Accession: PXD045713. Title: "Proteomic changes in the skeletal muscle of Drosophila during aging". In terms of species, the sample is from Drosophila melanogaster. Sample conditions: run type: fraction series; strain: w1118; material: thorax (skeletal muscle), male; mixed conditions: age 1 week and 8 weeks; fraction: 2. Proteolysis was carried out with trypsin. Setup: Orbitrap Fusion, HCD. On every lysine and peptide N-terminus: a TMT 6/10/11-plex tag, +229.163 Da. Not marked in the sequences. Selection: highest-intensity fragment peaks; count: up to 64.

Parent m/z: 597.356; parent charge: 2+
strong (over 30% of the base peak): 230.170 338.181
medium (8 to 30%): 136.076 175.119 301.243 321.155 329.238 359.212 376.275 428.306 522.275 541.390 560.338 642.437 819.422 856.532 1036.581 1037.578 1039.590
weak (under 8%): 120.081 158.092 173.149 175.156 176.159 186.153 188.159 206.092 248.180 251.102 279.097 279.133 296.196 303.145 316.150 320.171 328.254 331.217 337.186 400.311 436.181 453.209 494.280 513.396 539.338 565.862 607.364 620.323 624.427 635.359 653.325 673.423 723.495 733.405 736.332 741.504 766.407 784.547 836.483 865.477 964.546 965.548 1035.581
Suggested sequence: VVLTVDYR
How sure: 99%
Could also be: n/a
Modifications: only the fixed ones
Chemical formula: C52[13C]4H93N12[15N]O15
Calculated mass: 1192.7019 Da
Share of listed intensity explained: 64%
Organism: Drosophila melanogaster
Precursor neutral mass: 1192.697 Da
Residues whose order the peaks leave open: none
Fragment annotation:
ion	m/z
imm Y	136.076
y1-NH3	158.092
y1	175.119
tag ion	230.170
int(DY-CO)	251.102
int(DY)	279.097
a1	301.243
int(TVD)	316.150
y2-H2O	320.171
y2-NH3	321.155
b1	329.238
y2	338.181
a2	400.311
b2	428.306
y3-NH3	436.181
y3	453.209
a3	513.396
b3	541.390
b4-H2O	624.427
b4	642.437
y5	653.325
b5-H2O	723.495
b5	741.504
y6	766.407
b6	856.532
y7	865.477